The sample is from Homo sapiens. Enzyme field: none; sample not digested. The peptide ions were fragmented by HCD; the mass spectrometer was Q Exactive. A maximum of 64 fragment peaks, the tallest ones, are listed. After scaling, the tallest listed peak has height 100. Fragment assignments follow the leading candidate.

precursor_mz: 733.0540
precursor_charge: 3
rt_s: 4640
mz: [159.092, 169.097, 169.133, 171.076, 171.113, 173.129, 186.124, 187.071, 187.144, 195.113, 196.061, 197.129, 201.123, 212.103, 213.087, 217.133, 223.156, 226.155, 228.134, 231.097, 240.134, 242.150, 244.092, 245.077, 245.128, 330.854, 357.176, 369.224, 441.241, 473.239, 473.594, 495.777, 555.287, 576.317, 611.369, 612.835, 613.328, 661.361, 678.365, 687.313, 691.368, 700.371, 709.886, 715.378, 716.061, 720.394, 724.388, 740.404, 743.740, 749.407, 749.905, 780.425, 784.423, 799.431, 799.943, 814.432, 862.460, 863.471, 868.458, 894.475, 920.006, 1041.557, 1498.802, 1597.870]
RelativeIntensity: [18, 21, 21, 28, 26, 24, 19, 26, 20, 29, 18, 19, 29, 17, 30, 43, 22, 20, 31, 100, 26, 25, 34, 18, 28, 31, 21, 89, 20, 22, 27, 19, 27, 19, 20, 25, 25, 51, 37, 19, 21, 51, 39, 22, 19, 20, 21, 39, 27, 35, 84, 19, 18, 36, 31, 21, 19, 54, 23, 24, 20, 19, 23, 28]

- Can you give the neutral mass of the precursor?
  Result 2196.140 Da; calc: (m/z − 1.00728) × 3.

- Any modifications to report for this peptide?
  Yes, modified as follows: cyclisation to pyroglutamate on the N-terminus.

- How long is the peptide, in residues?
  18 residues in total.

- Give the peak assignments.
  y2 +DP 231.097
b2 +(-17.03)-QK 240.134
b9^2+ 576.317
b11^2+ +TF 700.371
b12 +V 1498.802
b12^2+ 749.905
b13 +V 1597.870
b14^2+ +Q 863.471
b15^2+ +L 920.006
b17^2+ +QD 1041.557
y2-H2O 213.087
y7-H2O 780.425
b11-H2O^2+ 691.368
LQD internal 357.176

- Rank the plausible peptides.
  - (-17.03)-QKKEIHLYQTFVVQLQDP, fairly high, 90%

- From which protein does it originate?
  Cytokine receptor common subunit gamma (IL2RG, P31785), residues 118 to 135.